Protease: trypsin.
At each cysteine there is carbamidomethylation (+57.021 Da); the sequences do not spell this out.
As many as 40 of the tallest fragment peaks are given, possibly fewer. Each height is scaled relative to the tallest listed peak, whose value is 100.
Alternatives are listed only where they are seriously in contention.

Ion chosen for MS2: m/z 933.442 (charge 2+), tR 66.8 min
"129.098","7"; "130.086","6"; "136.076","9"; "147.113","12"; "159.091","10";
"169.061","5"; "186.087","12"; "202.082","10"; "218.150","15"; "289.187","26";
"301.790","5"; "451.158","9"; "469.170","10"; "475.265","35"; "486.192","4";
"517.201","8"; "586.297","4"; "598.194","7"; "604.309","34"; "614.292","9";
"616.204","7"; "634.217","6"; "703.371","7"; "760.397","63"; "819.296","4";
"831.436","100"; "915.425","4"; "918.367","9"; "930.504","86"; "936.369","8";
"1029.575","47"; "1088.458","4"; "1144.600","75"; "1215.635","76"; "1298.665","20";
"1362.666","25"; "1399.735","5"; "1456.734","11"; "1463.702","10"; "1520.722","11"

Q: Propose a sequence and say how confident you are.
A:
1) SNGSGTM[+15.9949]ADVVAGVEWAAK - confident, 99%

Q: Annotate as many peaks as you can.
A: 130.086 [y1-NH3+] | 147.113 [y1+] | 159.091 [W immonium] | 202.082 [b2+] | 218.150 [y2+] | 289.187 [y3+] | 475.265 [y4+] | 486.192 [b6-H2O+] | 586.297 [y5-H2O+] | 604.309 [y5+] | 634.217 [b7-NH3+] | 703.371 [y6+] | 760.397 [y7+] | 819.296 [b9-H2O+] | 831.436 [y8+] | 918.367 [b10-H2O+] | 930.504 [y9+] | 936.369 [b10+] | 1029.575 [y10+] | 1088.458 [b12-H2O+] | 1144.600 [y11+] | 1215.635 [y12+] | 1298.665 [y13-CH4SO+] | 1362.666 [y13+] | 1456.734 [y15-CH4SO+]

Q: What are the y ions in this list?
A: y1, y2, y3, y4, y5, y6, y7, y8, y9, y10, y11, y12 and y13.

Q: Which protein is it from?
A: Uncharacterized protein (SMACR_01351, A0A8S8ZR45), residues 251 to 269.

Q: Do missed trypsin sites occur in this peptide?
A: Missed sites: 0.

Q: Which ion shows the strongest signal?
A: It is y8+ at m/z 831.436: the last 8 residues (AGVEWAAK), charge 1+.